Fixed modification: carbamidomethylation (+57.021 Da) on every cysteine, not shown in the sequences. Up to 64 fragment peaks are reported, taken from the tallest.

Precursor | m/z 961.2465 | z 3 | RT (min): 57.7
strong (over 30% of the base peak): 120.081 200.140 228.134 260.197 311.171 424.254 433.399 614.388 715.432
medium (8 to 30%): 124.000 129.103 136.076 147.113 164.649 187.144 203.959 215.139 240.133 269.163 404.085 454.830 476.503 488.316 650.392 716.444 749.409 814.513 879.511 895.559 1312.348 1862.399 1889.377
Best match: NITLLNGVAIIVGTIIGSGIFVTPTGVLK via the M+1 peak
Conf.: about even, 60%
Neutral mass: 2880.718 Da (M+1 peak)
Peak annotations:
* 200.140 = a2
* 614.388 = y6
* 311.171 = b3-H2O
* 715.432 = y7
* 228.134 = b2
* 424.254 = b4-H2O
* 120.081 = imm F
* 260.197 = y2
* 129.103 = y1-H2O
* 187.144 = int. IT-CO
* 215.139 = int. IT
* 147.113 = y1

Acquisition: Species: Homo sapiens. Enzymatic digestion was performed using trypsin. Fragmentation type: HCD.